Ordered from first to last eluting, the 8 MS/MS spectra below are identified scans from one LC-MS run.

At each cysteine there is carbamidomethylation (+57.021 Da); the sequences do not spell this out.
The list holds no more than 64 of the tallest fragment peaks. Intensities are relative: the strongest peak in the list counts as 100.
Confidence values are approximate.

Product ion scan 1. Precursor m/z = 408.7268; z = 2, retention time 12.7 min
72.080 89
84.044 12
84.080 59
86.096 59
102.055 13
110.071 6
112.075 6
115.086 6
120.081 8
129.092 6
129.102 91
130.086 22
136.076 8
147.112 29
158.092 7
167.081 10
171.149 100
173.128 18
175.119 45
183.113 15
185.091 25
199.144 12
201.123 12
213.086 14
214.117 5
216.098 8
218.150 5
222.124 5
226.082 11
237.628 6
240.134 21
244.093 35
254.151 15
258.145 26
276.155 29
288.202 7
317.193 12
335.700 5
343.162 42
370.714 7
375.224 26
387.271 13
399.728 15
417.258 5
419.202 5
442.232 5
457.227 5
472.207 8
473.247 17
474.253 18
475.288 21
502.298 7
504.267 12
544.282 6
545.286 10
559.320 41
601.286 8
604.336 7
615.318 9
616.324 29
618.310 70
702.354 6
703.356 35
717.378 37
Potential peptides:
  VVNEVEK	firm, 99%
Mods: none | Molecular formula: C35H61N9O13 | Intensity explained: 53% | Source protein: Inactive ATP-dependent zinc metalloprotease FTSHI 5 (KIW84_063900, A0A9D4WB26) | Species: Pisum sativum
Fragment ions:
72.080 imm. V
84.044 imm. E-H2O
84.080 imm. K-NH3
102.055 imm. E
129.102 y(1)-H2O
130.086 y(1)-NH3
147.112 y(1)
171.149 a(2)
199.144 b(2)
258.145 y(2)-H2O
276.155 y(2)
343.162 internal-VNE
375.224 y(3)
399.728 parent-H2O^2
442.232 b(4)
472.207 internal-NEVE
504.267 y(4)
601.286 y(5)-NH3
618.310 y(5)
717.378 y(6)

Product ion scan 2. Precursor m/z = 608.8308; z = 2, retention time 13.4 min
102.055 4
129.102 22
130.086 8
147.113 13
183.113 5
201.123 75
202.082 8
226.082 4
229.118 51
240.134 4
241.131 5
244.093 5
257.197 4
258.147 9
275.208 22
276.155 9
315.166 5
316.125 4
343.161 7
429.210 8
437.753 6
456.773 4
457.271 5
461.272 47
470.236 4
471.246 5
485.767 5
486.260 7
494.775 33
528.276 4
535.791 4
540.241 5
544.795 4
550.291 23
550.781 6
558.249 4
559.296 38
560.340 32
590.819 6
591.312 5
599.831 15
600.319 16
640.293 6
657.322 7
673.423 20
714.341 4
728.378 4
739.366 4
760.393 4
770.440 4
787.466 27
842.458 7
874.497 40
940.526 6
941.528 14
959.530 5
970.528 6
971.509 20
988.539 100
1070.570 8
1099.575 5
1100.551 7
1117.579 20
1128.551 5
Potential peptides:
  VENSNLVGEKK	firm, 99%
Mods: none | Molecular formula: C51H89N15O19 | Intensity explained: 86% | Source protein: Uncharacterized protein (KIW84_064008, A0A9D4WBJ9) | Species: Pisum sativum
Fragment ions:
102.055 imm. E
129.102 y(1)-H2O
130.086 y(1)-NH3
147.113 y(1)
201.123 a(2)
202.082 internal-NS
226.082 internal-EN-H2O
229.118 b(2)
240.134 internal-EK-H2O
244.093 internal-EN
257.197 y(2)-H2O
258.147 internal-EK
275.208 y(2)
315.166 a(3)
316.125 internal-NSN
343.161 b(3)
429.210 internal-NSNL
437.753 y(8)^2
461.272 y(4)
485.767 y(9)-H2O^2
486.260 y(9)-NH3^2
494.775 y(9)^2
550.291 y(10)-H2O^2
550.781 y(10)-NH3^2
559.296 y(10)^2
560.340 y(5)
599.831 parent-H2O^2
600.319 parent-NH3^2
640.293 b(6)-NH3
657.322 b(6)
673.423 y(6)
739.366 b(7)-NH3
770.440 y(7)-NH3
787.466 y(7)
874.497 y(8)
970.528 y(9)-H2O
971.509 y(9)-NH3
988.539 y(9)
1099.575 y(10)-H2O
1100.551 y(10)-NH3
1117.579 y(10)

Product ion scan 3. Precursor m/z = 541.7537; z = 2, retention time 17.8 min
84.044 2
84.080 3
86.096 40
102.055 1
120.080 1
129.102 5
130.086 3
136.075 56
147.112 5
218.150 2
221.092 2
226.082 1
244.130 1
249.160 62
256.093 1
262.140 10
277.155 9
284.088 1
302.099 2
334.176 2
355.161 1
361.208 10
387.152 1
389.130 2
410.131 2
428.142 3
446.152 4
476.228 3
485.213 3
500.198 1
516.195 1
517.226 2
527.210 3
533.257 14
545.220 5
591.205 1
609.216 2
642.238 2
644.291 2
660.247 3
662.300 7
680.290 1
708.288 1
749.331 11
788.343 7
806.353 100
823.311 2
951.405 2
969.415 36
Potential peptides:
  IYGSEGDVDK	firm, 99%
Mods: none | Molecular formula: C46H71N11O19 | Intensity explained: 90%
Fragment ions:
84.044 imm. E-H2O
84.080 imm. K-NH3
86.096 imm. L/I
102.055 imm. E
129.102 y(1)-H2O
130.086 y(1)-NH3
136.075 imm. Y
147.112 y(1)
221.092 internal-YG
244.130 y(2)-H2O
249.160 a(2)
262.140 y(2)
277.155 b(2)
284.088 internal-EGD-H2O
302.099 internal-EGD
334.176 b(3)
361.208 y(3)
387.152 internal-GDVD
389.130 internal-SEGD
485.213 y(9)^2
533.257 y(5)
644.291 y(6)-H2O
662.300 y(6)
749.331 y(7)
788.343 y(8)-H2O
806.353 y(8)
951.405 y(9)-H2O
969.415 y(9)

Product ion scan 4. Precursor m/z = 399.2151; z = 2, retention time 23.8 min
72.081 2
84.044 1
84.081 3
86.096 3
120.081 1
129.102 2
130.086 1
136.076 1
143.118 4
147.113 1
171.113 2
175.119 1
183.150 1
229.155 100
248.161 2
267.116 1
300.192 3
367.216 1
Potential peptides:
  M(+15.99)FAAITK	good, 90%
Mods: oxidation on M1 | Molecular formula: C36H60N8O10S | Intensity explained: 12% | Source protein: Tic22-like family protein (KIW84_012783, A0A9D5BIU7) | Species: Pisum sativum
Fragment ions:
84.081 imm. K-NH3
86.096 imm. L/I
120.081 imm. F
129.102 y(1)-H2O
130.086 y(1)-NH3
147.113 y(1)
248.161 y(2)
267.116 a(2)
367.216 parent-CH4SO^2

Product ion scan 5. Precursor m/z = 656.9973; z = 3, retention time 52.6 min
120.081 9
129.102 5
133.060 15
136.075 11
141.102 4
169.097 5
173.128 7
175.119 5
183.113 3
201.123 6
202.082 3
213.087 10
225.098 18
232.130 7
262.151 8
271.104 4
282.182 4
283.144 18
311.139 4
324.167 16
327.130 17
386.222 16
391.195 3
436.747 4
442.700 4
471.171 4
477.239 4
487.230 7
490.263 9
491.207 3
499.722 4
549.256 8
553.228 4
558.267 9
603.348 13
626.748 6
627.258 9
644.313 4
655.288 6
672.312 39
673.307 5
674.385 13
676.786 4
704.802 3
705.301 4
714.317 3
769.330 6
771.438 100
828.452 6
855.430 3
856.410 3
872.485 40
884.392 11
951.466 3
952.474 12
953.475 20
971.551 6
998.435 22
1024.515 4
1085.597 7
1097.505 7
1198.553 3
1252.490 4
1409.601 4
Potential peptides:
  SHVYANPDNVTPAIVESR	firm, 99%
Mods: none | Molecular formula: C85H133N25O29 | Intensity explained: 72% | Source protein: AB hydrolase-1 domain-containing protein (KIW84_041668, A0A9D4X8V8) | Species: Pisum sativum
Fragment ions:
136.075 imm. Y
141.102 internal-PA-CO
169.097 internal-PA
173.128 internal-VT-CO
175.119 y(1)
183.113 internal-VT-H2O
201.123 internal-VT
213.087 internal-PD
225.098 b(2)
262.151 y(2)
282.182 internal-PAI
324.167 b(3)
327.130 internal-NPD
386.222 y(7)^2
391.195 y(3)
436.747 y(8)^2
442.700 b(8)^2
487.230 b(4)
490.263 y(4)
491.207 b(9)-NH3^2
499.722 b(9)^2
549.256 b(10)^2
558.267 b(5)
603.348 y(5)
644.313 a(6)
655.288 b(6)-NH3
672.312 b(6)
674.385 y(6)
771.438 y(7)
872.485 y(8)
884.392 b(8)
971.551 y(9)
998.435 b(9)
1085.597 y(10)
1097.505 b(10)
1198.553 b(11)

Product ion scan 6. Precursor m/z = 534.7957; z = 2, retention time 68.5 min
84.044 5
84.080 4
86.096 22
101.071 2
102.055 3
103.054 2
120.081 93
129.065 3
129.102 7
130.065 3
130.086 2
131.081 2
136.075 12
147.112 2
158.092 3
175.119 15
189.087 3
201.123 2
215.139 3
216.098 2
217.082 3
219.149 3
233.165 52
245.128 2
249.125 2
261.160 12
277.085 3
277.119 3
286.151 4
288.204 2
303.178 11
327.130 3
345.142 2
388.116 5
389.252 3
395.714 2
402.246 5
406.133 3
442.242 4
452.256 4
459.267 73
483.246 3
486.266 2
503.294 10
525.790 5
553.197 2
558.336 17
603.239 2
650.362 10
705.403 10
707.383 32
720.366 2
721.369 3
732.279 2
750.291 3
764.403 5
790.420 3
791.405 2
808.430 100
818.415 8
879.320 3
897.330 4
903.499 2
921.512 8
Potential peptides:
  FLTGFNTLR	firm, 99%
Mods: none | Molecular formula: C50H77N13O13 | Intensity explained: 61% | Source protein: Peroxisomal membrane protein PMP30B (KIW84_075080, A0A9D4ZXN0) | Species: Pisum sativum
Fragment ions:
86.096 imm. L/I
120.081 imm. F
158.092 y(1)-NH3
175.119 y(1)
215.139 internal-LT
233.165 a(2)
261.160 b(2)
288.204 y(2)
389.252 y(3)
395.714 y(7)-H2O^2
452.256 y(8)-H2O^2
486.266 y(4)-NH3
503.294 y(4)
525.790 parent-H2O^2
650.362 y(5)
707.383 y(6)
790.420 y(7)-H2O
791.405 y(7)-NH3
808.430 y(7)
903.499 y(8)-H2O
921.512 y(8)
Likely interfering peptide: AGSEFEEM(+15.99)FVGVGAR, 3+, precursor 534.58. Ions: b(2) 129.065, b(3) 216.098, y(3) 303.178, b(4) 345.142, y(4) 402.246, y(5) 459.267, y(6) 558.336, y(7) 705.403, b(7) 750.291, b(8) 897.330

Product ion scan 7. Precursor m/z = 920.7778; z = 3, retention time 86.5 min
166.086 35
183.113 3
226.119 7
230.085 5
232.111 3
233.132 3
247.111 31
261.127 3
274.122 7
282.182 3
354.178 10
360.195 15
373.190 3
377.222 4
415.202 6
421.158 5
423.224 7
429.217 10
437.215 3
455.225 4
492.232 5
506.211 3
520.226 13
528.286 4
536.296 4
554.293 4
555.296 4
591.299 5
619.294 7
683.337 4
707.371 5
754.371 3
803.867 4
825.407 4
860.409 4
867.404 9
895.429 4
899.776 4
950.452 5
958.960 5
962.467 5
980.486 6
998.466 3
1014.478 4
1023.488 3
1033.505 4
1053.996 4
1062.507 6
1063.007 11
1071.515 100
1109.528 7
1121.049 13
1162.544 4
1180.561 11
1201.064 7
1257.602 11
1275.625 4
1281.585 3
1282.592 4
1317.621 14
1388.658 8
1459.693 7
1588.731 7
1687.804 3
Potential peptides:
  VM(+15.99)LCVPQQTVEAAHAEICGNLFEK	firm, 99%
Mods: oxidation on M2 | Molecular formula: C118H190N32O38S3 | Intensity explained: 75%
Fragment ions:
183.113 b(2)-CH4SO
226.119 internal-PQ
233.132 internal-M(+15.99)L-CO
247.111 b(2)
261.127 internal-M(+15.99)L
274.122 internal-LC
354.178 internal-PQQ
360.195 b(3)
373.190 internal-LCV
421.158 internal-M(+15.99)LC
423.224 y(3)
455.225 internal-PQQT
492.232 a(4)
520.226 b(4)
554.293 internal-PQQTV
555.296 b(5)-CH4SO
591.299 a(5)
619.294 b(5)
683.337 internal-PQQTVE
707.371 y(6)
867.404 y(7)
950.452 y(17)-NH3^2
958.960 y(17)^2
962.467 y(8)-H2O
980.486 y(8)
1014.478 y(18)-NH3^2
1062.507 y(19)-H2O^2
1063.007 y(19)-NH3^2
1071.515 y(19)^2
1109.528 y(9)
1121.049 y(20)^2
1162.544 y(10)-H2O
1180.561 y(10)
1201.064 y(21)^2
1257.602 y(22)^2
1317.621 y(11)
1388.658 y(12)
1459.693 y(13)
1588.731 y(14)
1687.804 y(15)

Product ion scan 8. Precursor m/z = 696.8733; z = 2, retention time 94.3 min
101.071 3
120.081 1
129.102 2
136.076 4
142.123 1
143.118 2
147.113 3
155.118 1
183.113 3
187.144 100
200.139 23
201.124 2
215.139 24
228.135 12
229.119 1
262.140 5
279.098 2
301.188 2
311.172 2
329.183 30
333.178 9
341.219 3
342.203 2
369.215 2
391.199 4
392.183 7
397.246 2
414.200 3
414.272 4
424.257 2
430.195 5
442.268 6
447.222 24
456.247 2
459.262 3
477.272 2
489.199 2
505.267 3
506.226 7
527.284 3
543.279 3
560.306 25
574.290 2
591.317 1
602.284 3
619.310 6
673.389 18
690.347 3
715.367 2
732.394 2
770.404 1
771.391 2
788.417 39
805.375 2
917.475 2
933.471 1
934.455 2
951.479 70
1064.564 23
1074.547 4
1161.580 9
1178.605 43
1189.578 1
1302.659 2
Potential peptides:
  TLNLYDILNADK	firm, 99%
Mods: none | Molecular formula: C62H101N15O21 | Intensity explained: 91% | Source protein: Large ribosomal subunit protein uL4c (KIW84_046333, A0A9D4XMU7) | Species: Pisum sativum
Fragment ions:
129.102 y(1)-H2O
136.076 imm. Y
147.113 y(1)
187.144 a(2)
200.139 internal-LN-CO
201.124 internal-DI-CO
215.139 b(2)
228.135 internal-LN
229.119 internal-DI
262.140 y(2)
279.098 internal-YD
301.188 a(3)
311.172 b(3)-H2O
329.183 b(3)
333.178 y(3)
341.219 internal-LNL
342.203 internal-DIL
391.199 internal-NLY
392.183 internal-LYD
414.200 internal-LNAD
414.272 a(4)
424.257 b(4)-H2O
430.195 y(4)-NH3
442.268 b(4)
447.222 y(4)
456.247 internal-DILN
505.267 internal-LYDI
506.226 internal-NLYD
543.279 y(5)-NH3
560.306 y(5)
673.389 y(6)
770.404 y(7)-H2O
771.391 y(7)-NH3
788.417 y(7)
933.471 y(8)-H2O
934.455 y(8)-NH3
951.479 y(8)
1064.564 y(9)
1161.580 y(10)-NH3
1178.605 y(10)

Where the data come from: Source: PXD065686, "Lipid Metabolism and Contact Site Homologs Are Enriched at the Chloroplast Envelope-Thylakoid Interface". Taxonomy: Lathyrus oleraceus. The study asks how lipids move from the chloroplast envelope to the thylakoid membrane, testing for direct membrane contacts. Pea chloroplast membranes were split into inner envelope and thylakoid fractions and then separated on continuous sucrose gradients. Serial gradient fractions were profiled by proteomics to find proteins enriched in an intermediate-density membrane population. Conditions of this sample: material: chloroplast membrane fraction; extract: sucrose gradient membrane fraction, in-gel tryptic digest. Peptides were produced with trypsin as the protease. Measurements were performed with Orbitrap Eclipse as the instrument.